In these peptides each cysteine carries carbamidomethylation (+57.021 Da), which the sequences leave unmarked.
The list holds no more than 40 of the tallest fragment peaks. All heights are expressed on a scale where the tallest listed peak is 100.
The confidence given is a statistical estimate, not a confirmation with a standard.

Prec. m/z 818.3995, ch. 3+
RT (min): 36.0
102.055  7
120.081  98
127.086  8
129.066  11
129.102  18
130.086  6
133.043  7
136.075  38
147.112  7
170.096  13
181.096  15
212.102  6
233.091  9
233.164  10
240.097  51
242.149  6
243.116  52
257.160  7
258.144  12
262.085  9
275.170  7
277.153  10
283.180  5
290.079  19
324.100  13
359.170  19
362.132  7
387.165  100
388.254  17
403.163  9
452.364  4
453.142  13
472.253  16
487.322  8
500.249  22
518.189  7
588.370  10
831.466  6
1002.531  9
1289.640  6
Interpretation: [Gln->pyro-Glu]-QQFLVYCEIDATGNGWTVLQK
Conf.: almost certain, 99%
Other contenders: none
Formula: C111H165N27O34S
Precursor mass error: +1.4 ppm
Backbone bonds with an ion: 11 of 20
Protein's organism: Equus caballus
Order not fixed by the main ion series: Q1-Q2, V5-I9, D10-T12, G13-N14, G15-W16
Matched peaks:
m/z 147.11: y1 +K
m/z 275.17: y2 +Q
m/z 388.25: y3 +L
m/z 487.32: y4 +V
m/z 588.37: y5 +T
m/z 831.47: y7 +GW
m/z 1002.53: y9 +GN
m/z 1289.64: y12 +DAT
m/z 240.10: b2 +[Gln->pyro-Glu]-QQ
m/z 387.17: b3 +F
m/z 500.25: b4 +L
m/z 129.10: y1-H2O
m/z 130.09: y1-NH3
m/z 257.16: y2-H2O
m/z 258.14: y2-NH3
m/z 212.10: a2
m/z 359.17: a3
m/z 472.25: a4
m/z 242.15: int(LQ)
m/z 262.09: int(CE-CO)
m/z 290.08: int(CE)
m/z 324.10: int(YC)
m/z 403.16: int(CEI)
m/z 453.14: int(YCE)
m/z 518.19: int(CEID)
m/z 102.06: immonium E
m/z 120.08: immonium F
m/z 133.04: immonium C(cam)
m/z 136.08: immonium Y

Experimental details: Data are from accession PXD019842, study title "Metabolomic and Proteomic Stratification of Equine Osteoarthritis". The sample was taken from Equus caballus. Recorded for this sample: material: synovial fluid; extract: ProteoMiner depleted. Protease used: trypsin. For these measurements the instrument was Q Exactive.